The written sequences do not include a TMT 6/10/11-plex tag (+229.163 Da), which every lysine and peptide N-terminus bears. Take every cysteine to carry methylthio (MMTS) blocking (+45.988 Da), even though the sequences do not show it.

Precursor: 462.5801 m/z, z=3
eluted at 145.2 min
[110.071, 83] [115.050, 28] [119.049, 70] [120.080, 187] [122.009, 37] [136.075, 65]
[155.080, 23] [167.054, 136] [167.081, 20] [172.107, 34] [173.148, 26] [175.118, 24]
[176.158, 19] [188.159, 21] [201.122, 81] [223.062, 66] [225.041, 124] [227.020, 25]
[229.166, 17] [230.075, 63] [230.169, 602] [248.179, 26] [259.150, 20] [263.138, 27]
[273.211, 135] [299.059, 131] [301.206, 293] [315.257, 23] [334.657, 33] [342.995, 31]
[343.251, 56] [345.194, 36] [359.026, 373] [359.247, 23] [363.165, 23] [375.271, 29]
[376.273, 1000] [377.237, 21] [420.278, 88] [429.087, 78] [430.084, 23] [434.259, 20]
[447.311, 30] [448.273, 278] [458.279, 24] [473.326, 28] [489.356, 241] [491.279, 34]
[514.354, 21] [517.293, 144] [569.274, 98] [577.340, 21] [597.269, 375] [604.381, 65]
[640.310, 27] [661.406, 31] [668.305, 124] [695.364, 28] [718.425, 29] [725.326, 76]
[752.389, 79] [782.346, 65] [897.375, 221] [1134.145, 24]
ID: AFCAGGDIK
Certainty: 99%
Competing matches: none in contention
Modified residues: only the fixed ones
Molecular formula: C55[13C]8H102N12[15N]2O16S2
Calculated mass: 1384.7249 Da
Matched intensity: 64%
Measured neutral mass: 1384.718 Da
Matched peaks:
[110.071, 83] [unknown] [115.050, 28] [internal GG] [119.049, 70] [unknown] [120.080, 187] [immonium F] [122.009, 37] [unknown] [136.075, 65] [unknown]
[155.080, 23] [unknown] [167.054, 136] [unknown] [167.081, 20] [unknown] [172.107, 34] [unknown] [173.148, 26] [unknown] [175.118, 24] [unknown]
[176.158, 19] [unknown] [188.159, 21] [unknown] [201.122, 81] [unknown] [223.062, 66] [unknown] [225.041, 124] [unknown] [227.020, 25] [unknown]
[229.166, 17] [unknown] [230.075, 63] [internal GGD] [230.169, 602] [whole tag] [248.179, 26] [unknown] [259.150, 20] [unknown] [263.138, 27] [unknown]
[273.211, 135] [a_1] [299.059, 131] [unknown] [301.206, 293] [b_1] [315.257, 23] [unknown] [334.657, 33] [unknown] [342.995, 31] [unknown]
[343.251, 56] [unknown] [345.194, 36] [unknown] [359.026, 373] [unknown] [359.247, 23] [y_1-NH3] [363.165, 23] [unknown] [375.271, 29] [unknown]
[376.273, 1000] [y_1] [377.237, 21] [unknown] [420.278, 88] [a_2] [429.087, 78] [unknown] [430.084, 23] [unknown] [434.259, 20] [unknown]
[447.311, 30] [unknown] [448.273, 278] [b_2] [458.279, 24] [unknown] [473.326, 28] [unknown] [489.356, 241] [y_2] [491.279, 34] [unknown]
[514.354, 21] [unknown] [517.293, 144] [unknown] [569.274, 98] [a_3] [577.340, 21] [unknown] [597.269, 375] [b_3] [604.381, 65] [y_3]
[640.310, 27] [a_4] [661.406, 31] [y_4] [668.305, 124] [b_4] [695.364, 28] [unknown] [718.425, 29] [y_5] [725.326, 76] [b_5]
[752.389, 79] [unknown] [782.346, 65] [b_6] [897.375, 221] [b_7] [1134.145, 24] [unknown]

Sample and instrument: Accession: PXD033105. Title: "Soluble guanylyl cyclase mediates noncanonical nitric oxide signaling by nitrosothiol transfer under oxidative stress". Organisms in this study: Mus musculus and Rattus norvegicus. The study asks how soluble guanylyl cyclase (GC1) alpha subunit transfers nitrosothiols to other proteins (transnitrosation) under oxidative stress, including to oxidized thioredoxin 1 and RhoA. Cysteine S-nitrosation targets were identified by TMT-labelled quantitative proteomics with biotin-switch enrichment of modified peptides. Enzyme used for proteolysis: trypsin. Acquisition instrument: Q Exactive HF.